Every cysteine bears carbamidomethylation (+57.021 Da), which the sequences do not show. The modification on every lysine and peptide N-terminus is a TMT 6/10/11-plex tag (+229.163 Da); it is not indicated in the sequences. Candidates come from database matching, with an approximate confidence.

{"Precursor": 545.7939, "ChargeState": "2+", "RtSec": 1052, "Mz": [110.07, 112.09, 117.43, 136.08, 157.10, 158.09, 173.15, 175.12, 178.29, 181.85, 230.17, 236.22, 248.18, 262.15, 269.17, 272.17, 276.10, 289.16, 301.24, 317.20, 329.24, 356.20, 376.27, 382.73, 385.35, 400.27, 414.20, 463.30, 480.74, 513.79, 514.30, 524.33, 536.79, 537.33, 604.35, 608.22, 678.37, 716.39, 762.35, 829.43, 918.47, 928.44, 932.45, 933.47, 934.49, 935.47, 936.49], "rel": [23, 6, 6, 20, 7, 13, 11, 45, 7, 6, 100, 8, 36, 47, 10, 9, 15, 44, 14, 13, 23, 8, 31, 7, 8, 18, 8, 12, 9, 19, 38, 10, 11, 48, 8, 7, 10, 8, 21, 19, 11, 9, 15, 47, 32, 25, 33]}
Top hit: VAHYESR
Certainty: probable
Mods: only the fixed ones
Elemental formula: C45[13C]4H76N13[15N]O14
Monoisotopic mass: 1089.5770 Da
Precursor error: -3.4 ppm
Explained intensity: 44%
Bonds covered: 5 of 6
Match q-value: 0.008
Order not shown by the fragments: Y4-E5
Marked peaks: {"immonium H": 110.07, "immonium R-NH3": 112.09, "immonium Y": 136.08, "y(1)-NH3": 158.09, "y(1)": 175.12, "intact tag": 230.17, "y(2)": 262.15, "a(1)": 301.24, "b(1)": 329.24, "b(2)": 400.27, "parent-H2O 2+": 536.79, "b(3)": 537.33, "y(6)": 762.35, "b(5)": 829.43}

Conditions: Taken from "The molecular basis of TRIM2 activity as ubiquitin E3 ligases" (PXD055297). The study's record names Homo sapiens and Mus musculus. The sample: method: TMT isobaric labelling, high pH reversed-phase fractionation, nanoLC-MS/MS DDA; fraction: fraction 7. The protease used was trypsin. The fragments were produced by HCD.